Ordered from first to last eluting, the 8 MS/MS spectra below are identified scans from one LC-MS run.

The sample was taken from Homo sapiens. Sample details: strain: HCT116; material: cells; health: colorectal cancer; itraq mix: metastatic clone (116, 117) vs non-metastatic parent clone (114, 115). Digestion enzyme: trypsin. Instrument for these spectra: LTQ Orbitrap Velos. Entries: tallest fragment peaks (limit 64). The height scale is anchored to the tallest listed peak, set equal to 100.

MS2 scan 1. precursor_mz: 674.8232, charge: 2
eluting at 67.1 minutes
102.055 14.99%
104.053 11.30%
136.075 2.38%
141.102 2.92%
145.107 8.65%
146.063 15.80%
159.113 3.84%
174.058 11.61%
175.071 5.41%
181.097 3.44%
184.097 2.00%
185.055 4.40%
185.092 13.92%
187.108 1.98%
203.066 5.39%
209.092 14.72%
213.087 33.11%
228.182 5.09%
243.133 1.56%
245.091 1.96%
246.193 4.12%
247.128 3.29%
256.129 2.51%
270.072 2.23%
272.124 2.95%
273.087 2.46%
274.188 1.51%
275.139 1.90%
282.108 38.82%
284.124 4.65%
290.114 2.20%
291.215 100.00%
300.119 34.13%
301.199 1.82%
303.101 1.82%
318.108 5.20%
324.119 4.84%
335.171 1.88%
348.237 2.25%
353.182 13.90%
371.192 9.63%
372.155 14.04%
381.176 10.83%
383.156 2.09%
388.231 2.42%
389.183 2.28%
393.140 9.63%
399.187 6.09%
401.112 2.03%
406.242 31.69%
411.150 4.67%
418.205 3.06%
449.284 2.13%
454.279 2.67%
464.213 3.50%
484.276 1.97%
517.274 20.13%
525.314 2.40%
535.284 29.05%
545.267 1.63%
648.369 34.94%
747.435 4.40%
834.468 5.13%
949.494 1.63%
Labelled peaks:
291.22 → y1
406.24 → y2
535.28 → y3
648.37 → y4
747.44 → y5
834.47 → y6
949.49 → y7
174.06 → b1
303.10 → b2
274.19 → y1-NH3
388.23 → y2-H2O
517.27 → y3-H2O
146.06 → a1
372.16 → a3
159.11 → int(SV-CO)
175.07 → int(DS-CO)
185.06 → int(DS-H2O)
185.09 → int(PD-CO)
187.11 → int(SV)
203.07 → int(DS)
213.09 → int(PD)
243.13 → int(IE)
282.11 → int(PDS-H2O)
300.12 → int(PDS)
399.19 → int(PDSV)
102.06 → Imm-E
104.05 → Imm-M
145.11 → cleaved tag
Putative IDs:
1) (+42.01)-MEPDSVIEDK(+144.10) (confident)
Theoretical neutral mass: 1347.6350 Da; Share of listed intensity explained: 76%; Cleavages seen: 9 of 9; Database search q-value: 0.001; Source protein: F-box/WD repeat-containing protein 11 (FBXW11, Q9UKB1); Organism: Homo sapiens

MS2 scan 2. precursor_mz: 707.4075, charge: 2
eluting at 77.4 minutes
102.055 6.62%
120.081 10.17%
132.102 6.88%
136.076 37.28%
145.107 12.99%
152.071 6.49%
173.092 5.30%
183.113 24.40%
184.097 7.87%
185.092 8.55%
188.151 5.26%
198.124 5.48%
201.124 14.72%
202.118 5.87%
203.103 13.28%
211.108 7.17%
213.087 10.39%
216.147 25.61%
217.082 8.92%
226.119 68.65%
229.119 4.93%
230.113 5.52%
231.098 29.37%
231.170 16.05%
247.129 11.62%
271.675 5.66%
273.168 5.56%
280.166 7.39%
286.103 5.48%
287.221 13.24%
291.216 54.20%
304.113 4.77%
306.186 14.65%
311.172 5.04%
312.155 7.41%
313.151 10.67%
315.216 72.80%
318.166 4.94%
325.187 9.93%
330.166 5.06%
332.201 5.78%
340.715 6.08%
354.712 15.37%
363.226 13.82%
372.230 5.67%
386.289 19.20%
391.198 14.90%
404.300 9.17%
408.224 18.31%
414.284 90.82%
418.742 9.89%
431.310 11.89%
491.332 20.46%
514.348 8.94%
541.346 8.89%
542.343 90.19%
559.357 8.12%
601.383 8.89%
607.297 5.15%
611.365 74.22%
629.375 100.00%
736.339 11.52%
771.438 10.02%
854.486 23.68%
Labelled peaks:
132.10 → y1
231.17 → y2
216.15 → b1
315.22 → b2
414.28 → b3
542.34 → b4
629.38 → b5
854.49 → b7
611.37 → b5-H2O
188.15 → a1
287.22 → a2
386.29 → a3
514.35 → a4
601.38 → a5
183.11 → int(VT-H2O)
185.09 → int(SP)
198.12 → int(PQ-CO)
201.12 → int(VT)
203.10 → int(TE-CO)
211.11 → int(EV-H2O)
213.09 → int(TE-H2O)
226.12 → int(PQ)
229.12 → int(EV)
231.10 → int(TE)
312.16 → int(VTE-H2O)
313.15 → int(QSP)
325.19 → int(PQV)
330.17 → int(VTE)
102.06 → Imm-E
Putative IDs:
1) (+144.10)-AVVQSPQVTEVL (confident)
Theoretical neutral mass: 1412.7997 Da; Share of listed intensity explained: 66%; Cleavages seen: 8 of 11; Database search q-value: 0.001; Source protein: MAP7 domain-containing protein 1 (MAP7D1, Q3KQU3); Organism: Homo sapiens

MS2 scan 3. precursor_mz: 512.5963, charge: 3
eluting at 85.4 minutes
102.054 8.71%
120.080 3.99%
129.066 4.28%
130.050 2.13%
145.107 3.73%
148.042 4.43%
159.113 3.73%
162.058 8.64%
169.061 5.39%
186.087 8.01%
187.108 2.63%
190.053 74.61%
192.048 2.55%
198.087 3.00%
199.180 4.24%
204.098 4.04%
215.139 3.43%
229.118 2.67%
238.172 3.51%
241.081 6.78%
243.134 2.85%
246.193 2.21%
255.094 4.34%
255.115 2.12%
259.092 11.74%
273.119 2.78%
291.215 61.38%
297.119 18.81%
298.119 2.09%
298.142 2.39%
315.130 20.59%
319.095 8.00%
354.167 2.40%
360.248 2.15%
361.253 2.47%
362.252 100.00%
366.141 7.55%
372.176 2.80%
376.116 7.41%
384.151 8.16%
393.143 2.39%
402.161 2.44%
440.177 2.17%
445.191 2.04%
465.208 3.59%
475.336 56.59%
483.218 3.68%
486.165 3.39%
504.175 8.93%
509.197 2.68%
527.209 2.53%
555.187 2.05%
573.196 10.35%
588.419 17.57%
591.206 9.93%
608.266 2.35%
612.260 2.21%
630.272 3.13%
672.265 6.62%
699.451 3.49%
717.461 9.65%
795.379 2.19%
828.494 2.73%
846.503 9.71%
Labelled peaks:
291.22 → y1
362.25 → y2
475.34 → y3
238.17 → y3++
588.42 → y4
717.46 → y5
846.50 → y6
190.05 → b1
319.10 → b2
376.12 → b3
504.18 → b4
591.21 → b5
699.45 → y5-H2O
828.49 → y6-H2O
440.18 → b4-CH4SO
486.17 → b4-H2O
527.21 → b5-CH4SO
573.20 → b5-H2O
672.27 → b6-H2O
162.06 → a1
159.11 → int(SV-CO)
186.09 → int(GQ)
187.11 → int(SV)
215.14 → int(EL-CO)
229.12 → int(VE)
241.08 → int(EE-H2O)
243.13 → int(EL)
259.09 → int(EE)
273.12 → int(GQS)
297.12 → int(EGQ-H2O)
315.13 → int(EGQ)
354.17 → int(EEL-H2O)
372.18 → int(EEL)
402.16 → int(EGQS)
445.19 → int(SVEE)
102.05 → Imm-E
Putative IDs:
1) (+42.01)-M(+15.99)EGQSVEELLAK(+144.10) (confident)
Theoretical neutral mass: 1534.7671 Da; Share of listed intensity explained: 84%; Cleavages seen: 11 of 11; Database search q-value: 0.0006; Source protein: Ribosome biogenesis regulatory protein homolog (RRS1, Q15050); Organism: Homo sapiens

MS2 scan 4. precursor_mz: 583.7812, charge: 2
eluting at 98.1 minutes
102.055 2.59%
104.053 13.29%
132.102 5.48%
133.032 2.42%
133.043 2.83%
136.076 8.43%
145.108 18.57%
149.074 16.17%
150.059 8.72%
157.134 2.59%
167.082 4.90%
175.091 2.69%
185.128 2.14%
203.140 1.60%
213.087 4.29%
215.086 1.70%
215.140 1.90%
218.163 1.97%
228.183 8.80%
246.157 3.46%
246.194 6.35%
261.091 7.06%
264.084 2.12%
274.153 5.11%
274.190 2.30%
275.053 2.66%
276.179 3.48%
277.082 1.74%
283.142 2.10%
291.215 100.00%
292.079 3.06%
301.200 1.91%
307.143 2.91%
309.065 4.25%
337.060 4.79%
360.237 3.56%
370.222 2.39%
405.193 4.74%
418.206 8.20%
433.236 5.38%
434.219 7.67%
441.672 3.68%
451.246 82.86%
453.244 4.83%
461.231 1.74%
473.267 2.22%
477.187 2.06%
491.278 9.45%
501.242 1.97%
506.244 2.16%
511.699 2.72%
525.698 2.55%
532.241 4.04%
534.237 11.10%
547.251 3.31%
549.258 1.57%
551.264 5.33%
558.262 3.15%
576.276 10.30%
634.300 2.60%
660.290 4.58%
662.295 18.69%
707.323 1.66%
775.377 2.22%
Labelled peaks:
150.06 → y1
274.15 → b1
405.19 → b2
534.24 → b3
662.30 → b4
775.38 → b5
261.09 → y2-H2O
246.16 → a1
506.24 → a3
634.30 → a4
102.06 → Imm-E
104.05 → Imm-M
145.11 → cleaved tag
Putative IDs:
1) (+144.10)-EMEQLLEM (confident)
Theoretical neutral mass: 1165.5481 Da; Share of listed intensity explained: 21%; Cleavages seen: 6 of 7; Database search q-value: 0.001; Source protein: Small kinetochore-associated protein (KNSTRN, Q9Y448); Organism: Homo sapiens

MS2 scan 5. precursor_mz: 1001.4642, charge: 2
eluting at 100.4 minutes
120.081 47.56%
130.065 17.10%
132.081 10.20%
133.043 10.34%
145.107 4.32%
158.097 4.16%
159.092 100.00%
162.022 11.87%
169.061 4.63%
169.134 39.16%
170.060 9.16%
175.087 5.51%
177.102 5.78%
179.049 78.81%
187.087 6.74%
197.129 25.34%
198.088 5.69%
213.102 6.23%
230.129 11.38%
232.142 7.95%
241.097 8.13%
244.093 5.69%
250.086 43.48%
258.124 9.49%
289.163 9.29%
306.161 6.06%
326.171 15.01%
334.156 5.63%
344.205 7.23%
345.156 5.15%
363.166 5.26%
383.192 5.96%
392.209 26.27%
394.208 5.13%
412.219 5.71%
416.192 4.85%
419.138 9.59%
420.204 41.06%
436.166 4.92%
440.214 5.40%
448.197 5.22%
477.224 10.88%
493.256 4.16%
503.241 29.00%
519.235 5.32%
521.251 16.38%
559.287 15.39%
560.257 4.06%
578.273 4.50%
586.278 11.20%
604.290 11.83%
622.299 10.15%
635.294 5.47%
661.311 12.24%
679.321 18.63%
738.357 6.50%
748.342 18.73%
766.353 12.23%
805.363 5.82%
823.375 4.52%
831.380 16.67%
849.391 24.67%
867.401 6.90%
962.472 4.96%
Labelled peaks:
179.05 → y1
250.09 → y2
436.17 → y3
232.14 → b1
289.16 → b2
420.20 → b3
521.25 → b4
622.30 → b5
679.32 → b6
766.35 → b7
867.40 → b8
503.24 → b4-H2O
604.29 → b5-H2O
661.31 → b6-H2O
748.34 → b7-H2O
849.39 → b8-H2O
962.47 → b9-H2O
392.21 → a3
493.26 → a4
738.36 → a7
169.13 → int(PV-CO)
197.13 → int(PV)
230.13 → int(WA-CO)
244.09 → int(EGG)
258.12 → int(WA)
306.16 → int(FW-CO)
326.17 → int(PVE)
334.16 → int(FW)
383.19 → int(PVEG)
440.21 → int(PVEGG)
448.20 → int(GGFW)
120.08 → Imm-F
133.04 → Imm-C(cam)
159.09 → Imm-W
Putative IDs:
1) (+144.10)-SGMTTGSTLPVEGGFWAC(+57.02) (confident)
Theoretical neutral mass: 2000.9094 Da; Share of listed intensity explained: 75%; Cleavages seen: 11 of 17; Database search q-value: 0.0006; Source protein: L-xylulose reductase (DCXR, Q7Z4W1); Organism: Homo sapiens

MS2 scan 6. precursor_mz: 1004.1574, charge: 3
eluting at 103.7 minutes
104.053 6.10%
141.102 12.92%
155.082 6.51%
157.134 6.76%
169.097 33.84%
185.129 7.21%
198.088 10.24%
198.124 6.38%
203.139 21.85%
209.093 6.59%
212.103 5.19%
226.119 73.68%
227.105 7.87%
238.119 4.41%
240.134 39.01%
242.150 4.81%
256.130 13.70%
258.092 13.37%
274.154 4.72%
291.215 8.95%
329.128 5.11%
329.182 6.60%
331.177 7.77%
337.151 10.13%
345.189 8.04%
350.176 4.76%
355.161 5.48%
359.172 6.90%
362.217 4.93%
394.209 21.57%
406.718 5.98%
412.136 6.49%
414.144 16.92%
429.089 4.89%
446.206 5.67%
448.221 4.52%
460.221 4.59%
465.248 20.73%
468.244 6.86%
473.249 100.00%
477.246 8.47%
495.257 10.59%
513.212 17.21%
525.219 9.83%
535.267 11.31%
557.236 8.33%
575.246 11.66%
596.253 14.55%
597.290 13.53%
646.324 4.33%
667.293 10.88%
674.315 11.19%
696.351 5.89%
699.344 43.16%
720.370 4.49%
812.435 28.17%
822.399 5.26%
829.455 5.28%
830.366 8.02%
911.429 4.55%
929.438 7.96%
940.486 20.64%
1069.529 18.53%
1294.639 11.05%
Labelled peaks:
203.14 → y2
274.15 → b1
345.19 → b2
473.25 → b3
699.34 → b5
812.44 → b6
940.49 → b7
1069.53 → b8
1294.64 → b10
185.13 → y2-H2O
212.10 → int(PGG)
226.12 → int(APG)
238.12 → int(PGT-H2O)
240.13 → int(PAA)
256.13 → int(PGT)
329.18 → int(GSAL)
337.15 → int(QPE-H2O)
355.16 → int(QPE)
359.17 → int(PGGF)
394.21 → int(PQPA)
446.21 → int(PGGFS)
465.25 → int(PQPAA)
468.24 → int(QPEL)
495.26 → int(PAAPGT)
575.25 → int(PGGFSE)
597.29 → int(PELQE)
104.05 → Imm-M
Putative IDs:
1) (+144.10)-EAQPELQEPQPAAPGTPGGFSEVMGSALA (fairly confident)
Theoretical neutral mass: 3009.4512 Da; Share of listed intensity explained: 62%; Cleavages seen: 9 of 28; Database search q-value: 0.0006; Source protein: tRNA-dihydrouridine(16/17) synthase [NAD(P)(+)]-like (DUS1L, Q6P1R4); Organism: Homo sapiens

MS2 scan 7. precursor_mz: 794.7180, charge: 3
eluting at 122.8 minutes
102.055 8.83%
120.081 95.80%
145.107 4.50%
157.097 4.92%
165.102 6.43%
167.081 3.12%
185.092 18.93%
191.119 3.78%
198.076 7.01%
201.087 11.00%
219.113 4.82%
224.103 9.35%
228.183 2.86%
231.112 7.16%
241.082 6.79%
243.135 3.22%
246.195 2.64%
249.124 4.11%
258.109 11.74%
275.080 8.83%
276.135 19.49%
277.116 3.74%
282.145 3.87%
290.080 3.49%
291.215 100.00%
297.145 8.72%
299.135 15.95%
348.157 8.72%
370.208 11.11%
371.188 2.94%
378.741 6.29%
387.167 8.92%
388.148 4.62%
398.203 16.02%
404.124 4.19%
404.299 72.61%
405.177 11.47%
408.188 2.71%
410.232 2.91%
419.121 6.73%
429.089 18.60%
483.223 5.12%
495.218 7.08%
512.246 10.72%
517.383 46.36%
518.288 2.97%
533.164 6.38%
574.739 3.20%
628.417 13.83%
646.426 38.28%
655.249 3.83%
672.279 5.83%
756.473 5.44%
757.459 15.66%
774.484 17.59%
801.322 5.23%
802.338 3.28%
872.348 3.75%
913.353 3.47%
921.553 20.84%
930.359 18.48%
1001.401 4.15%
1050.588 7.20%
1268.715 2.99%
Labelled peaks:
291.22 → y1
404.30 → y2
517.38 → y3
646.43 → y4
774.48 → y5
921.55 → y6
1050.59 → y7
185.09 → b2
282.15 → b3
483.22 → b6
628.42 → y4-H2O
756.47 → y5-H2O
757.46 → y5-NH3
378.74 → y5-H2O++
167.08 → b2-H2O
408.19 → b5-H2O
157.10 → a2
191.12 → int(FA-CO)
201.09 → int(AE)
219.11 → int(FA)
243.14 → int(EL)
258.11 → int(QE)
275.08 → int(NC(+57.02))
276.14 → int(FQ)
290.08 → int(C(+57.02)E)
299.14 → int(PSGG)
348.16 → int(EFA)
387.17 → int(EFQ-H2O)
398.20 → int(PSGGV)
404.12 → int(NC(+57.02)E)
405.18 → int(EFQ)
419.12 → int(C(+57.02)EE)
512.25 → int(PSGGVN)
533.16 → int(NC(+57.02)EE)
102.06 → Imm-E
120.08 → Imm-F
Putative IDs:
1) (+42.01)-AAPSGGVNC(+57.02)EEFAEFQELLK(+144.10) (confident)
Theoretical neutral mass: 2381.1331 Da; Share of listed intensity explained: 79%; Cleavages seen: 10 of 19; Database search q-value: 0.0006; Source protein: Protein MIX23 (MIX23, Q4VC31); Organism: Homo sapiens

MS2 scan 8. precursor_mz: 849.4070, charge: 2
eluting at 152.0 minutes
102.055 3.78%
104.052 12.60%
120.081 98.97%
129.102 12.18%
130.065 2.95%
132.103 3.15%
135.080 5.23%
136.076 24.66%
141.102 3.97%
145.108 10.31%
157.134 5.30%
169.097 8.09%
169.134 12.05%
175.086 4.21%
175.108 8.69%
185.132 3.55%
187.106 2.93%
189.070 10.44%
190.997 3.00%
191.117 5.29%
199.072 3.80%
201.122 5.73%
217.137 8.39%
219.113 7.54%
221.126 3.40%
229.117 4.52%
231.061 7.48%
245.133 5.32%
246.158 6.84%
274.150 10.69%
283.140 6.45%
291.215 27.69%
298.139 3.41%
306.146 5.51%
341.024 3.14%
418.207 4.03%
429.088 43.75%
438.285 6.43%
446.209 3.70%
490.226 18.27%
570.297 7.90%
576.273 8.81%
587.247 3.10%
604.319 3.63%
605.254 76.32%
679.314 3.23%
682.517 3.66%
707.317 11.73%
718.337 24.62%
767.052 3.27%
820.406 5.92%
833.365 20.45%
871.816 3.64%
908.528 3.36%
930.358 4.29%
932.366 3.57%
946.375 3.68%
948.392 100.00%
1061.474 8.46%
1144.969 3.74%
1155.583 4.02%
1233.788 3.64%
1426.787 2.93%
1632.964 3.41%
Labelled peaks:
175.11 → y2
306.15 → y3
274.15 → b1
490.23 → b3
605.25 → b4
718.34 → b5
833.37 → b6
948.39 → b7
1061.47 → b8
587.25 → b4-H2O
246.16 → a1
189.07 → int(MG)
191.12 → int(FA-CO)
201.12 → int(DI-CO)
217.14 → int(LM-CO)
219.11 → int(FA)
229.12 → int(DI)
231.06 → int(DD)
245.13 → int(LM)
102.06 → Imm-E
104.05 → Imm-M
120.08 → Imm-F
145.11 → cleaved tag
Putative IDs:
1) (+144.10)-ETDDIDDIFALMGV (confident)
Theoretical neutral mass: 1696.7988 Da; Share of listed intensity explained: 62%; Cleavages seen: 9 of 13; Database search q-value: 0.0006; Source protein: Nucleolus and neural progenitor protein (NEPRO, Q6NW34); Organism: Homo sapiens